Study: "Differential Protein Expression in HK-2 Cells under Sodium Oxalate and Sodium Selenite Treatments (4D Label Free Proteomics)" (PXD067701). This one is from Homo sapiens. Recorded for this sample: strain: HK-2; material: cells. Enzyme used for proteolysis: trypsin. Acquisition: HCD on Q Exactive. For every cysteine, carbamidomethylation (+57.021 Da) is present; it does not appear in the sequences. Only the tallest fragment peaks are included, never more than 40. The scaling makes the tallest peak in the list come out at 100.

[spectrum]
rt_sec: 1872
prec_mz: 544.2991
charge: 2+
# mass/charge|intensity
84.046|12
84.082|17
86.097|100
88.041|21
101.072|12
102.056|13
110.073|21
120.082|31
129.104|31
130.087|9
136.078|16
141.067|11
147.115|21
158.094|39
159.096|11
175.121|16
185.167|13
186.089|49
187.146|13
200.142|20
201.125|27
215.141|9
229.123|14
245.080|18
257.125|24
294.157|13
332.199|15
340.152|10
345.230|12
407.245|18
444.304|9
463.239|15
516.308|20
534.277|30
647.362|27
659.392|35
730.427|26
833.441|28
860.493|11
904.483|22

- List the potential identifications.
  EDLASQVGLR [high, 99%]

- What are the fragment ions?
  86.097 -> immonium L/I, 158.094 -> y1-NH3, 659.392 -> y6, 730.427 -> y7, 88.041 -> immonium D, 245.080 -> b2, 175.121 -> y1, 102.056 -> a1, 84.046 -> immonium E-H2O, 101.072 -> immonium Q, 345.230 -> y3, 159.096 -> y1-NH3 13C, 340.152 -> b3-H2O

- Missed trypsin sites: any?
  Zero.

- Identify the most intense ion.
  Identity of m/z 86.097: immonium L/I - the immonium ion of leucine or isoleucine.

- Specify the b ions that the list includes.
  b2.